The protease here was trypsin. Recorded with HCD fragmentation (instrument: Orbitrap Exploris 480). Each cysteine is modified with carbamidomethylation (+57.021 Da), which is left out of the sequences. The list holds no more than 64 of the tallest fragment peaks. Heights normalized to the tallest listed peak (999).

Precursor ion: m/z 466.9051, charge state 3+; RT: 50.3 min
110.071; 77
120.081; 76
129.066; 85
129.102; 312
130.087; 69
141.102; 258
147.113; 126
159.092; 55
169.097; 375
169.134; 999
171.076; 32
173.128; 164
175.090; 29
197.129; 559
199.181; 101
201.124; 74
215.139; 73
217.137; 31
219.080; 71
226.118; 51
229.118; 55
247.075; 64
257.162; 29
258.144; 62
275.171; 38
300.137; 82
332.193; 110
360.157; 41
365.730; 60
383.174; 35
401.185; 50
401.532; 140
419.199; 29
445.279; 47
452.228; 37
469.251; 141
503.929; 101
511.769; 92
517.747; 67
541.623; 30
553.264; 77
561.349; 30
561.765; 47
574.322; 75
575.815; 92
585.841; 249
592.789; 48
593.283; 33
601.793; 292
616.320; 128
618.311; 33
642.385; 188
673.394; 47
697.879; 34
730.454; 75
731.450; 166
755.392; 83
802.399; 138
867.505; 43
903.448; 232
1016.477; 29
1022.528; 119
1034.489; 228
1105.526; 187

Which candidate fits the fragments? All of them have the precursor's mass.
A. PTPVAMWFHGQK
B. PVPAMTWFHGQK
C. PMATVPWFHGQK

B. Ion types: b and y; matched: 6 for A, 14 for B and 8 for C.

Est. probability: 99%
Peak annotations: 147.113 -> y1+ +K, 275.171 -> y2+ +Q, 332.193 -> y3+ +G, 469.251 -> y4+ +H, 616.320 -> y5+ +F, 802.399 -> y6+ +W, 903.448 -> y7+ +T, 452.228 -> y7++, 1034.489 -> y8+ +M, 517.747 -> y8++, 1105.526 -> y9+ +A, 553.264 -> y9++, 601.793 -> y10++ +P, 401.532 -> y10+++, 197.129 -> b2+ +PV, 129.102 -> y1-H2O+, 130.087 -> y1-NH3+, 257.162 -> y2-H2O+, 258.144 -> y2-NH3+, 1016.477 -> y8-H2O+, 592.789 -> y10-H2O++, 593.283 -> y10-NH3++, 169.134 -> a2+, 141.102 -> internal PA-CO, 169.097 -> internal PA, 300.137 -> internal PAM, 401.185 -> internal PAMT, 110.071 -> imm(H), 120.081 -> imm(F), 159.092 -> imm(W)